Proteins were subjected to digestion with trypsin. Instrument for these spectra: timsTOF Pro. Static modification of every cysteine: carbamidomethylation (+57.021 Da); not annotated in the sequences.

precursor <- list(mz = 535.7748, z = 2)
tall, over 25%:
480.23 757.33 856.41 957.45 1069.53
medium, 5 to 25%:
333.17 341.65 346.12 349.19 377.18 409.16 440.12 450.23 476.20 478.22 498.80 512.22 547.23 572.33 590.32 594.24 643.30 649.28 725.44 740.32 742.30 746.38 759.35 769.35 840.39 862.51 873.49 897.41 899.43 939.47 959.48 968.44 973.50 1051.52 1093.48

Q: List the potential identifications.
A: ITVNYMMAK, 99%

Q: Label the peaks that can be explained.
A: {"y3": 349.19, "int. VNY": 377.18, "int. NYM": 409.16, "y4": 480.23, "y5": 643.30, "y6-NH3": 740.32, "y6": 757.33, "y7": 856.41, "y8": 957.45}

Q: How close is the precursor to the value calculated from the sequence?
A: Error +4.7 ppm vs. calculated m/z 535.7723.

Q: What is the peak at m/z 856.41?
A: m/z 856.41 corresponds to y7, i.e. the last 7 residues (VNYMMAK), charge 1+.